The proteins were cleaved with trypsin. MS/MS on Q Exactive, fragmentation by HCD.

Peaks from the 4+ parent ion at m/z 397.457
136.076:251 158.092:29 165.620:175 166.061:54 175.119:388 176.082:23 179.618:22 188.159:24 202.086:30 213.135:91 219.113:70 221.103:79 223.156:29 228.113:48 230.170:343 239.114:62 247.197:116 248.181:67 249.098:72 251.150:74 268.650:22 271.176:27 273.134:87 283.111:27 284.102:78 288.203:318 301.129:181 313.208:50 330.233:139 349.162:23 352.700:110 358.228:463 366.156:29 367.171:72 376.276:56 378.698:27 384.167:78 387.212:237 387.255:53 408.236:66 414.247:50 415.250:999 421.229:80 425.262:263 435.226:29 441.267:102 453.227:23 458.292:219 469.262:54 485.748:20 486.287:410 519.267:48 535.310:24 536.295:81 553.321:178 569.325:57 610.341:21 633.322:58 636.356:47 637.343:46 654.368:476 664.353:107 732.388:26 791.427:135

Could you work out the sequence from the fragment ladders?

Charge 4+ and m/z 397.457 put the neutral mass of the precursor at 1585.799 Da.

y ions in order from the C-terminus, measured from water plus a proton (19.018):
y1 175.119: +156.101 = R
y2 288.203: +113.084 = L/I
y3 425.262: +137.059 = H
y4 553.321: +128.059 = Q
y5 654.368: +101.047 = T
y6 791.427: +137.059 = H
Last y ion to whole peptide (MH+): 795.38 = a gap (residues unknown)

b series from the N-terminal end, starting value H+ (1.007):
b1 358.228: +357.221 = Q with the terminal +229.16
b2 415.250: +57.022 = G
b3 486.287: +71.037 = A
b4 633.322: +147.035 = M(+15.99)

Across the two ladders, b 633.322 to the complement of y 791.427: 163.06 = Y

Match: [TMT6plex]-QGAM[Oxidation]YHTQHLR, calculated mass 1585.799 Da. Telling L from I takes more than these masses.

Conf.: confident
Peak assignments: 136.076: Imm-Y, 158.092: y1-NH3, 175.119: y1, 213.135: y3(2+), 221.103: int(HT-H2O), 223.156: int(HL-CO), 230.170: whole tag, 239.114: int(HT), 251.150: int(HL), 268.650: y4-NH3(2+), 271.176: y2-NH3, 273.134: int(YH-CO), 288.203: y2, 301.129: int(YH), 330.233: a1, 349.162: int(HTQ-H2O), 358.228: b1, 367.171: int(HTQ), 387.212: y6-H2O(2+), 387.255: a2, 408.236: y3-NH3, 415.250: b2, 425.262: y3, 458.292: a3, 469.262: b3-NH3, 486.287: b3, 535.310: y4-H2O, 536.295: y4-NH3, 553.321: y4, 569.325: b4-CH4SO, 633.322: b4, 636.356: y5-H2O, 637.343: y5-NH3, 654.368: y5, 732.388: b5-CH4SO, 791.427: y6